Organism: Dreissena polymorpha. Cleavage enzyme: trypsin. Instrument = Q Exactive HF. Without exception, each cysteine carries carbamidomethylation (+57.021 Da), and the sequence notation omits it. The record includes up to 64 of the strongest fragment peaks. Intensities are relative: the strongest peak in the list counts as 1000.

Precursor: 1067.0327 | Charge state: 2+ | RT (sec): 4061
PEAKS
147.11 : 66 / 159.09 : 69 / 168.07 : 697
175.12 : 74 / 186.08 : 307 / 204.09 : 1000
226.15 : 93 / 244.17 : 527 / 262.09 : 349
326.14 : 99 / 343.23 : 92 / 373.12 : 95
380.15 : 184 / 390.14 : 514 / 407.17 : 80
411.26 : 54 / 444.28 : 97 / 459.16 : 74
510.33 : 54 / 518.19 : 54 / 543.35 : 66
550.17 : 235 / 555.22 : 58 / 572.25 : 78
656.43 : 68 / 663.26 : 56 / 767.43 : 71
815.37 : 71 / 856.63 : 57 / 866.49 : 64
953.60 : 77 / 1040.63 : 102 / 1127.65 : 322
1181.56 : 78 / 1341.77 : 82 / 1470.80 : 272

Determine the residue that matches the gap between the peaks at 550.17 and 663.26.
The distance between the peaks is 113.09, which fits the residue mass of leucine or isoleucine (L/I), 113.08.

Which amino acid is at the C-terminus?
Lysine (K)

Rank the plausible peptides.
M[Oxidation]NQCIEDVSSPTVIVTVPK
Chance of being right: 99%

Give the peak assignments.
147.11 y1+, 226.15 y2-H2O+, 244.17 y2+, 262.09 b2+, 326.14 b3-CH4SO+, 343.23 y3+, 373.12 b3-NH3+, 390.14 b3+, 411.26 internal PTVI, 444.28 y4+, 510.33 internal PTVIV, 518.19 internal CIED, 543.35 y5+, 550.17 b4+, 656.43 y6+, 663.26 b5+, 953.60 y9+, 1040.63 y10+, 1470.80 y14+

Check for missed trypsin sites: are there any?
None present.

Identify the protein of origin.
Serpin domain-containing protein (DPMN_055935, A0A9D4HR26), residues 251 to 269.